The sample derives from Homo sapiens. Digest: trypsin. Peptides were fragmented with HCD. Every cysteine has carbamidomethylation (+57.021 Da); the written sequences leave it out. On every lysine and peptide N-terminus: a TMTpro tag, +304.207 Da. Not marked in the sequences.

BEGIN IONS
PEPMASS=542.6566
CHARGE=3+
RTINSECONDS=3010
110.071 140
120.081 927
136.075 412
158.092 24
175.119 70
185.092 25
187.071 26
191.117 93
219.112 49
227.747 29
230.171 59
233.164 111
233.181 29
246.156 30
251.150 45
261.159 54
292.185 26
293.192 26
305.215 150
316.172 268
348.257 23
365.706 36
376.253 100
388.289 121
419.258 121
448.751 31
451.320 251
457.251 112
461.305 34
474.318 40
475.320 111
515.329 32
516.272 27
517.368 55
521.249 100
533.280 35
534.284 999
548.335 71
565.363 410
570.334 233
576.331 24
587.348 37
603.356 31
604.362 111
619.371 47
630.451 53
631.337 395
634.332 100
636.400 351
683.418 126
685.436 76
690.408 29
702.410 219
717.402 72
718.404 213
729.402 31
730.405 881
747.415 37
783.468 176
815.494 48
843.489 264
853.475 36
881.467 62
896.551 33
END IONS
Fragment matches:
ion	m/z
y1 +K	451.320
y2 +N	565.363
y3 +A	636.400
y4 +F	783.468
y5 +L	896.551
b1 +N	419.258
b2 +D	534.284
b3 +P	631.337
b4 +V	730.405
b5 +L	843.489
y2-NH3	548.335
y3-NH3	619.371
b2-H2O	516.272
a4	702.410
a5	815.494
FA-CO internal	191.117
FA internal	219.112
LF-CO internal	233.164
LF internal	261.159
imm F	120.081
tag ion	305.215
Match: NDPVLFANK
ID confidence: 99%
Mods: only the fixed ones; Elemental formula: C62[13C]14H122N14[15N]4O20; Monoisotopic mass: 1624.9434 Da; Precursor mass error: +2.8 ppm; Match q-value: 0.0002; Protein: Lysophosphatidylcholine acyltransferase 2 (LPCAT2, Q7L5N7); Location: 297-305; Order taken from the database: none